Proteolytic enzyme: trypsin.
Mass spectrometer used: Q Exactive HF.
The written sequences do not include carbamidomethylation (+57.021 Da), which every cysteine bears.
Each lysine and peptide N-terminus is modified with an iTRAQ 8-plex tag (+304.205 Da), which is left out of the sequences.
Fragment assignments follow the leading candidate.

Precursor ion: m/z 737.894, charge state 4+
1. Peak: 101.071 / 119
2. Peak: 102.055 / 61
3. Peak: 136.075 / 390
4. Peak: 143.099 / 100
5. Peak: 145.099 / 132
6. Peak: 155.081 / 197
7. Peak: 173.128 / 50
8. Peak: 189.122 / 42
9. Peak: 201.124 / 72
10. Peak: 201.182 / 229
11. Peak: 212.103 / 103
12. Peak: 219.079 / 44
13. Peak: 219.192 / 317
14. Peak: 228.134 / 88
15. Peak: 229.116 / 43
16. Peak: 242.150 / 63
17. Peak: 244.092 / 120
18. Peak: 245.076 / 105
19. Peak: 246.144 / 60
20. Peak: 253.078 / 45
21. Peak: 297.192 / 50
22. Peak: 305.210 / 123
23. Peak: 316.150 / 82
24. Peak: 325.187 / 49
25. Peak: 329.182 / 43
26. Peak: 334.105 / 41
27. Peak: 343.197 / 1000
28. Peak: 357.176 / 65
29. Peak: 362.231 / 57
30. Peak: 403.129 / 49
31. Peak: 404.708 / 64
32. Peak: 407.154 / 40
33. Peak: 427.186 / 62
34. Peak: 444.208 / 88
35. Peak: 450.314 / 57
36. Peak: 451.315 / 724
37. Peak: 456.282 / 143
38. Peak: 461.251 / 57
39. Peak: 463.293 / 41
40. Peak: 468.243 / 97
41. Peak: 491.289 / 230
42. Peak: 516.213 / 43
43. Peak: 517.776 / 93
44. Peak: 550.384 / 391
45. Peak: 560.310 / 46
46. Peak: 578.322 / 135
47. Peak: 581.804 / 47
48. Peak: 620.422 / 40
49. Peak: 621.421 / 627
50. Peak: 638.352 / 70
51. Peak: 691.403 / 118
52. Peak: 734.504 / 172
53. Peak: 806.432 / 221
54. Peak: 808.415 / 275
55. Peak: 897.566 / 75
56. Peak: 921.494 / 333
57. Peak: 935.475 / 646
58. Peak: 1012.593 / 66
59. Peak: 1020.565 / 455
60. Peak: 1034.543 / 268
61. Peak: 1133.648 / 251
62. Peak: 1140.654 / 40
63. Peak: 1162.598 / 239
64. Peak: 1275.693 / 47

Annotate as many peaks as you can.
- 451.315: y1
- 550.384: y2
- 621.421: y3
- 734.504: y4
- 897.566: y5
- 1012.593: y6
- 1140.654: y7
- 491.289: b1
- 578.322: b2
- 691.403: b3
- 806.432: b4
- 935.475: b5
- 1034.543: b6
- 1162.598: b7
- 1275.693: b8
- 560.310: b2-H2O
- 463.293: a1
- 173.128: internal SL-CO
- 201.124: internal SL
- 219.079: internal MS
- 228.134: internal VQ
- 229.116: internal LD
- 242.150: internal QL
- 244.092: internal QD
- 245.076: internal DE
- 316.150: internal SLD
- 329.182: internal QLS
- 334.105: internal SDM
- 357.176: internal EVQ
- 407.154: internal QDY
- 444.208: internal QLSD
- 101.071: imm. Q
- 102.055: imm. E
- 136.075: imm. Y
- 305.210: cleaved tag

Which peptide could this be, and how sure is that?
  WSLDEVQLSDMSLQDYIAVK (99%)